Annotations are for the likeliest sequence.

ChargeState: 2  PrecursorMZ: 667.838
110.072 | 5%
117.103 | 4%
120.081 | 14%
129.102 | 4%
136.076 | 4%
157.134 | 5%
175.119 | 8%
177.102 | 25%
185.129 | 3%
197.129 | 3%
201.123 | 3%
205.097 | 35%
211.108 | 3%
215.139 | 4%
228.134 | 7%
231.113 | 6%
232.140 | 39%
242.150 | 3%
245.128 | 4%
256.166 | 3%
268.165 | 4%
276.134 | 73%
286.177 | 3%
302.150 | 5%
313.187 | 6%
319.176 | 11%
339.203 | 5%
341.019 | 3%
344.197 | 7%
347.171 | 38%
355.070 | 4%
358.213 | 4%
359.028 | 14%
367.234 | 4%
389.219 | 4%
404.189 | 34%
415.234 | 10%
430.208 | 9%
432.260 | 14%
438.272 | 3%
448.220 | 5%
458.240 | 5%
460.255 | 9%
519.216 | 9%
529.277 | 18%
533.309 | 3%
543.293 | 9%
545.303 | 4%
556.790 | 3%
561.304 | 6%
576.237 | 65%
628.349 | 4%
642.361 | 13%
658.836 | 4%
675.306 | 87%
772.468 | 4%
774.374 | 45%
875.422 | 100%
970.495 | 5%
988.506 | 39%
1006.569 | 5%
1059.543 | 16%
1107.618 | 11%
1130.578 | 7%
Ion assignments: {"y(1)": 175.119, "y(2)": 232.140, "y(4)": 404.189, "y(5)": 519.216, "y(6)": 576.237, "y(7)": 675.306, "y(8)": 774.374, "y(9)": 875.422, "y(11)": 1059.543, "y(12)": 1130.578, "b(2)": 205.097, "b(3)": 276.134, "b(4)": 347.171, "b(5)": 460.255, "b(6)": 561.304, "b(11)": 988.506, "y(12)-18(2+)": 556.790, "b(6)-18": 543.293, "b(7)-18": 642.361, "b(11)-18": 970.495, "a(2)": 177.102, "a(4)": 319.176, "a(5)": 432.260, "a(6)": 533.309, "precursor-18(2+)": 658.836, "int. AL-28": 157.134, "int. AL": 185.129, "int. LT-18": 197.129, "int. TV": 201.123, "int. LT": 215.139, "int. AAL": 256.166, "int. ALT-18": 268.165, "int. ALT": 286.177, "imm F": 120.081}
Possible identities:
- GFAALTVVGDGDGR | confident, 99%
Molecular formula: C57H91N17O20
Monoisotopic mass: 1333.6626 Da
Intensity explained: 81%
Bonds covered: 12 of 13
From protein: Small ribosomal subunit protein uS5 (rpsE, Q0K636)
Peptide ends: one end was not made by the enzyme

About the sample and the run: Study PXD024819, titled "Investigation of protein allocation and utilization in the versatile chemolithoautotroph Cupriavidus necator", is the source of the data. The sample was sourced from Cupriavidus necator H16. Conditions of this sample: strain: H16 (DSM 428); genome: GCA_000009285.2; material: whole cells; setting: chemostat steady state; medium: minimal medium, ammonium limitation (fructose carbon source); dilution rate: 0.20 per hour. The proteins were cleaved with trypsin. MS instrument: Q Exactive HF | fragmentation: HCD.